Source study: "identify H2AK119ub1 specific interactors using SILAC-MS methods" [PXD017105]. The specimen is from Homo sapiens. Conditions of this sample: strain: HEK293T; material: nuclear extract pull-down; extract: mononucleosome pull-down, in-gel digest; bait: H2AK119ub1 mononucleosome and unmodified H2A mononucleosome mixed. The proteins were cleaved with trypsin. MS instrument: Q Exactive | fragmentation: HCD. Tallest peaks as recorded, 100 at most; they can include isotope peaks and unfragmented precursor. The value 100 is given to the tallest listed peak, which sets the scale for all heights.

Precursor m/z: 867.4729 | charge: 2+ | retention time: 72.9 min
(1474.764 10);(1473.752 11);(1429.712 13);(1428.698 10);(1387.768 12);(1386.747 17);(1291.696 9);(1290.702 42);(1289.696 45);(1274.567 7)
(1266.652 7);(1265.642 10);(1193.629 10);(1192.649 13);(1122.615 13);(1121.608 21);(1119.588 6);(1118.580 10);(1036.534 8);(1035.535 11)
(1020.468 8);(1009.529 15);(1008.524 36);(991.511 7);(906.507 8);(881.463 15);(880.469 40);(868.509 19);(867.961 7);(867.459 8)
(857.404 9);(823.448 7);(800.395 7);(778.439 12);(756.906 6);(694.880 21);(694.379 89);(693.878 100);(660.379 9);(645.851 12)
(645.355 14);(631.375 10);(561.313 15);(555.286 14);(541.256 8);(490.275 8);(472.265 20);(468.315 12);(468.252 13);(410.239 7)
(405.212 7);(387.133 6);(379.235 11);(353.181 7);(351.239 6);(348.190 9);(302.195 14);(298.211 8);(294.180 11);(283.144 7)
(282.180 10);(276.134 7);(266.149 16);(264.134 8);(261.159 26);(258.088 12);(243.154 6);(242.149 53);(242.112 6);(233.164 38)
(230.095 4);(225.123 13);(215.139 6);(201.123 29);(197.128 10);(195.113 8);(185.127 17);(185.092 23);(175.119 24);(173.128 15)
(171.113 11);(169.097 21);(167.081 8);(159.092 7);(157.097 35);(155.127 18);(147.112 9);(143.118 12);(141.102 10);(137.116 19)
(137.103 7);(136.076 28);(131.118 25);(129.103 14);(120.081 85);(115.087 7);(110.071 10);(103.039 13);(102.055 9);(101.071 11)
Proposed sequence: FLSPPALQGYVAW[Oxidation]LR (prob. 75%) / another sequence or form (prob. 25%)
Observed mass: 1732.931 Da
Ions assigned:
175.119 → y(1)
490.275 → y(3)
561.313 → y(4)
660.379 → y(5)
823.448 → y(6)
880.469 → y(7)
1008.524 → y(8)
1121.608 → y(9)
1192.649 → y(10)
1289.696 → y(11)
645.355 → y(11)^2
1386.747 → y(12)
693.878 → y(12)^2
261.159 → b(2)
348.190 → b(3)
472.265 → y(3)-H2O
1429.712 → b(13)-NH3
233.164 → a(2)
141.102 → int(PA-CO)
143.118 → int(VA-CO)
157.097 → int(SP-CO)
167.081 → int(SP-H2O)
169.097 → int(PA)
171.113 → int(VA)
173.128 → int(LS-CO)
185.092 → int(SP)
185.127 → int(AL)
195.113 → int(PP)
201.123 → int(LS)
242.149 → int(LQ)
266.149 → int(PPA)
282.180 → int(PAL)
353.181 → int(SPPA)
379.235 → int(PPAL)
410.239 → int(PALQ)
101.071 → imm Q
120.081 → imm F
136.076 → imm Y
159.092 → imm W
243.154 → int(LQ) M+1
694.379 → y(12)^2 M+1
694.880 → y(12)^2 M+2
1009.529 → y(8) M+1
1122.615 → y(9) M+1
1290.702 → y(11) M+1
1291.696 → y(11) M+2